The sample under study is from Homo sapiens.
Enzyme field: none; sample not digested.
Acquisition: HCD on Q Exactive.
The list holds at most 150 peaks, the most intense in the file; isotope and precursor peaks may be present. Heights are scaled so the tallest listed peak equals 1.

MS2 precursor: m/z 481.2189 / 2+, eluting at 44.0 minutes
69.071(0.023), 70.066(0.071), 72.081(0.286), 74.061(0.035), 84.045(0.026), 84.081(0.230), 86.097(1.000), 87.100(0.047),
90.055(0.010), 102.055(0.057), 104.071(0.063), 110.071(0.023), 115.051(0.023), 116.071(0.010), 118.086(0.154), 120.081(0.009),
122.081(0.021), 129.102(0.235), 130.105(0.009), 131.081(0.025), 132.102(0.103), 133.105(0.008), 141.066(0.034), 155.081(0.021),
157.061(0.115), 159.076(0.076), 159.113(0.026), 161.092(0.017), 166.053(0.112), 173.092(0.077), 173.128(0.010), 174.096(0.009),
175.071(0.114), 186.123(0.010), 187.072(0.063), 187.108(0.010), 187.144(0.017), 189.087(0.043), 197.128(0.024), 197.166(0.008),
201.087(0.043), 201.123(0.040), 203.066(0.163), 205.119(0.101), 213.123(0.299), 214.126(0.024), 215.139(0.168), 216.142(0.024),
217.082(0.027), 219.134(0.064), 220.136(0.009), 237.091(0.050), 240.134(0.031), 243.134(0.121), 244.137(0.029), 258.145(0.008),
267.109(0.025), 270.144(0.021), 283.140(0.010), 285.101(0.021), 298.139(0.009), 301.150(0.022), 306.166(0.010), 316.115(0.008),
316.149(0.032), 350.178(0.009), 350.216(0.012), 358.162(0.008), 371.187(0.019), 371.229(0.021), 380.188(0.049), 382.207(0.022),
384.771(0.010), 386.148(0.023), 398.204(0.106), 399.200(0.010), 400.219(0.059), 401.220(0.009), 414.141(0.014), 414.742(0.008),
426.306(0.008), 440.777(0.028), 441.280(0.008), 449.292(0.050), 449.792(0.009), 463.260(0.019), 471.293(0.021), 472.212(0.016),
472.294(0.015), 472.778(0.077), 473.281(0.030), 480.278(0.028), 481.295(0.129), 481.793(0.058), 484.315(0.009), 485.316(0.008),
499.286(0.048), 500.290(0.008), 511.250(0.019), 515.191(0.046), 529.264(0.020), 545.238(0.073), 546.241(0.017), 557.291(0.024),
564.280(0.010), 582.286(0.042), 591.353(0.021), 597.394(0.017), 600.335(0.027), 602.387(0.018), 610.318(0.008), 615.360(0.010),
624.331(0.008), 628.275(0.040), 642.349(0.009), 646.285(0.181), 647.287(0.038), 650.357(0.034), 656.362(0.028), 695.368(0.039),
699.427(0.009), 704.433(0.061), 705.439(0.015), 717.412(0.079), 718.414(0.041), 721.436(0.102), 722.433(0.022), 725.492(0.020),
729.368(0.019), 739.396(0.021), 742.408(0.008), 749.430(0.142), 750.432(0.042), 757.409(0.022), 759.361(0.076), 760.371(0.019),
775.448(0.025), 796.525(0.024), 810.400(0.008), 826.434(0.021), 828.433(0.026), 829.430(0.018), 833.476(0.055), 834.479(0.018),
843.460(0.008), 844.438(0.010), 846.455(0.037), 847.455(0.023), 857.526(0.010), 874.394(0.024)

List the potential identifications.
SDLTM[Oxidation]HEL
Estimated probability: 99%

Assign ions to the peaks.
immonium L/I at 86.097; y5 at 646.285; b2 at 203.066; y2-H2O at 243.134; a2 at 175.071; y3 at 398.204; y1 at 132.102; y6 at 759.361; y4 at 545.238; immonium E at 102.055; y6^2 at 380.188; immonium L/I iso1 at 87.100; internal TM[Oxidation]HE at 515.191; y5-CH4SO at 582.286; y5-H2O at 628.275; y6-CH4SO at 695.368; y5 iso1 at 647.287; immonium T at 74.061; b3 at 316.149; y2-H2O iso1 at 244.137; immonium E-H2O at 84.045; y7 at 874.394; immonium H at 110.071; internal TM[Oxidation]H at 386.148; y6-H2O^2 at 371.187; y4 iso1 at 546.241; p-H2O^2 at 472.212; internal M[Oxidation]HE at 414.141; b3-H2O at 298.139; y7-CH4SO at 810.400; y1 iso1 at 133.105

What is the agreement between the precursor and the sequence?
Using the theoretical m/z of 481.2184, one obtains an error of +1.0 ppm.

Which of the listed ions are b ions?
b2 and b3.

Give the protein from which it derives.
Transcription elongation factor SPT5 (SUPT5H, O00267), residues 504 to 511.